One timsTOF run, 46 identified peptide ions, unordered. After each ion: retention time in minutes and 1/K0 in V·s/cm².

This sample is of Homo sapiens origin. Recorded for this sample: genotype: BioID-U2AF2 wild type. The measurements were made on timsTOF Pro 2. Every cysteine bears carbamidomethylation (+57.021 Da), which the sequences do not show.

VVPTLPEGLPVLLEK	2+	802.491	92.2	1.104
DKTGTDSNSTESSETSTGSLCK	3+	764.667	27.9	0.938
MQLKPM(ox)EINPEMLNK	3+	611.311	60.9	0.879
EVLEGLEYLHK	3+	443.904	62.1	0.804
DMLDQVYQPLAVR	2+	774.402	81.4	1.029
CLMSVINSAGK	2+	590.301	58.0	0.929
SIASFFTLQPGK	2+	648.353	81.4	0.958
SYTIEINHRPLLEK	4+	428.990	54.4	0.786
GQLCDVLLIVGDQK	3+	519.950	83.8	0.839
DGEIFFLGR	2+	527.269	79.3	0.851
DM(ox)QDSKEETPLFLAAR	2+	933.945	62.1	1.160
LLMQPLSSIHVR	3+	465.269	66.8	0.815
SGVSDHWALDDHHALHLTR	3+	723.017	52.2	0.997
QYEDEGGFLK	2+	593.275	50.4	0.930
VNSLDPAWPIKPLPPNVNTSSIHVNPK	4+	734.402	76.3	1.003
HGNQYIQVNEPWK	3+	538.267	55.0	0.873
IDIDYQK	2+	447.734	41.6	0.816
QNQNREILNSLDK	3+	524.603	69.1	0.785
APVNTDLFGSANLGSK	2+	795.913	67.4	1.079
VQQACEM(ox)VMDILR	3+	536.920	70.8	0.826
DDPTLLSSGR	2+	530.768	46.6	0.874
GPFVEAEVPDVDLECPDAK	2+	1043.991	78.7	1.201
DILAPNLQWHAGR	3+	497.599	66.5	0.819
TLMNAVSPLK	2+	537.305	59.2	0.890
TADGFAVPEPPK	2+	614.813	57.0	0.934
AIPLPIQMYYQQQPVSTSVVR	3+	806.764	88.7	0.951
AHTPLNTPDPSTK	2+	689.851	31.8	0.976
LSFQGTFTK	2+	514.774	56.3	0.865
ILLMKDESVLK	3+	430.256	59.6	0.788
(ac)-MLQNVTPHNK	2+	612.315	51.2	0.977
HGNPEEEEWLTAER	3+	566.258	50.9	0.856
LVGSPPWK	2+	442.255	46.1	0.789
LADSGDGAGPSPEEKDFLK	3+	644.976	52.3	0.863
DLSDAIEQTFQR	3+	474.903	78.6	0.817
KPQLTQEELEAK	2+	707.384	34.9	1.033
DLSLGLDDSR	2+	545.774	62.0	0.935
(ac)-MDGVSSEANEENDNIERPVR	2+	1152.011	58.0	1.279
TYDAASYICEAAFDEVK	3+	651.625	82.1	0.934
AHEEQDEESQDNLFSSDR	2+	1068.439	42.3	1.189
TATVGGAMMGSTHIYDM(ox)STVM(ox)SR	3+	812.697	58.1	1.070
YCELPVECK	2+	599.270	45.3	0.931
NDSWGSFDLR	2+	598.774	66.4	0.925
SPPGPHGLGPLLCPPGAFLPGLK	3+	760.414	90.0	0.927
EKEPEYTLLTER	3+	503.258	53.2	0.837
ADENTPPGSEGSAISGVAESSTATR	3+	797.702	54.3	1.067
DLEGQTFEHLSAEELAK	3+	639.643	70.7	0.913